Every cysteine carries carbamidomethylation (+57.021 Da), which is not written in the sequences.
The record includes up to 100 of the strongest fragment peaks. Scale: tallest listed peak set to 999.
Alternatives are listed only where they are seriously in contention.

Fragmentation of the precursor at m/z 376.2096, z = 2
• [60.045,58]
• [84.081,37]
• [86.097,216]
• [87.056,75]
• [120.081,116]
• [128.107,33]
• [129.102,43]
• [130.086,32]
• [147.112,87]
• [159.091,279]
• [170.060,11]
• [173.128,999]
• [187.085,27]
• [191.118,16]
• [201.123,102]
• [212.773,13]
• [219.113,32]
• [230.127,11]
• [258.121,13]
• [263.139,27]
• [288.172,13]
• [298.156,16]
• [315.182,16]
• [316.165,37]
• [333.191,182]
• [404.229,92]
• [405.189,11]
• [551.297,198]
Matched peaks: 333.191 = y3 +ASR, 404.229 = y4 +A, 551.297 = y5 +F, 201.123 = b2 +LS, 315.182 = y3-H2O, 316.165 = y3-NH3, 173.128 = a2, 191.118 = internal FA-CO, 219.113 = internal FA, 60.045 = immonium S, 86.097 = immonium L/I, 120.081 = immonium F
Potential peptides: {"LSFAASR": "uncertain, 40%", "ISFAASR": "uncertain, 40%"}

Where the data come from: The sample was sourced from Microbacterium sp. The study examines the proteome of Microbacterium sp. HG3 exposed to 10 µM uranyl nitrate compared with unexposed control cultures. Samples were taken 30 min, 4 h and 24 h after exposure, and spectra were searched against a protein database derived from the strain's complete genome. Experimental condition: strain: HG3. Digestion of the proteins employed trypsin. Spectra from Q Exactive HF.